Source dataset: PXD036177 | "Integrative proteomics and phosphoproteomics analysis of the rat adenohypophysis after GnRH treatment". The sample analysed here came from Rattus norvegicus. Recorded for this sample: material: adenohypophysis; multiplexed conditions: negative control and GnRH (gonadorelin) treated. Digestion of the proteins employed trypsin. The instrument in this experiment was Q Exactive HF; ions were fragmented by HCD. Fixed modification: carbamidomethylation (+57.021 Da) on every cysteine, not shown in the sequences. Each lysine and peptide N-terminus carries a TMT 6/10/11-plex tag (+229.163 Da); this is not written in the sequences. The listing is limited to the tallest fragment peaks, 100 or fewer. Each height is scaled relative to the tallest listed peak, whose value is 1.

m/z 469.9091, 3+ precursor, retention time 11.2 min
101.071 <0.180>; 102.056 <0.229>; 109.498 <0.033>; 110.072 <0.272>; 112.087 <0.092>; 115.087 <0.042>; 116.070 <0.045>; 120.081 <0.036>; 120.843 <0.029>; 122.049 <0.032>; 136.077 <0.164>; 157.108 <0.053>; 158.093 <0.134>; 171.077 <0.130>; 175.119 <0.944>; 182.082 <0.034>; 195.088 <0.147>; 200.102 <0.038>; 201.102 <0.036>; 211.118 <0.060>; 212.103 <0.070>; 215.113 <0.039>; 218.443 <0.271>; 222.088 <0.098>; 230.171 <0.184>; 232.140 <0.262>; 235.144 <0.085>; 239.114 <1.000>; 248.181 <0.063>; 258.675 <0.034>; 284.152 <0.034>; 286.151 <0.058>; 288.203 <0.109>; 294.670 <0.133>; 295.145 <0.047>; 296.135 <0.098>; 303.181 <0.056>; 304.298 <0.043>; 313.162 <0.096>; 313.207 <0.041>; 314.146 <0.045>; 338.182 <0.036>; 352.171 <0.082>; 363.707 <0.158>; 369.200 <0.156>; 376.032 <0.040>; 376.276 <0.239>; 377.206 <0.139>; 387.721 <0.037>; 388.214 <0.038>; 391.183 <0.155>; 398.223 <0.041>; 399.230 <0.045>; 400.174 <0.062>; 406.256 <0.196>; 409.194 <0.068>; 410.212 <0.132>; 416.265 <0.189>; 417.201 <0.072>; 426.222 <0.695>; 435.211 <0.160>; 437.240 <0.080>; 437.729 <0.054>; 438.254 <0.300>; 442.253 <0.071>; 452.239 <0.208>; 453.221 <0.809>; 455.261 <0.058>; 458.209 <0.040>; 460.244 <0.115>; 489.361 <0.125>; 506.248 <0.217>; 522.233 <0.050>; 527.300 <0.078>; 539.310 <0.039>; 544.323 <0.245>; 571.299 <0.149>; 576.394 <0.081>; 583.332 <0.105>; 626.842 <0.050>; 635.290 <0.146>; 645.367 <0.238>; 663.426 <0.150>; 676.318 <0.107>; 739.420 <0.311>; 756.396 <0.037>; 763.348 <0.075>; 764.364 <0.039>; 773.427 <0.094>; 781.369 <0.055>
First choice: M(+15.99)EEQTQQIR
Confidence: 0.99
Elemental formula: C54[13C]4H99N16[15N]O21S; Calculated mass: 1406.7027 Da; Mass error: +2.0 ppm; Matched intensity: 28%
Explained peaks: 175.119 is y(1); 288.203 is y(2); 416.265 is y(3); 544.323 is y(4); 645.367 is y(5); 773.427 is y(6); 377.206 is b(1); 506.248 is b(2); 635.290 is b(3); 763.348 is b(4); 157.108 is y(1)-H2O; 158.093 is y(1)-NH3; 399.230 is y(3)-NH3; 527.300 is y(4)-NH3; 756.396 is y(6)-NH3; 442.253 is b(2)-CH4SO; 101.071 is immonium Q; 102.056 is immonium E; 112.087 is immonium R-NH3; 230.171 is whole tag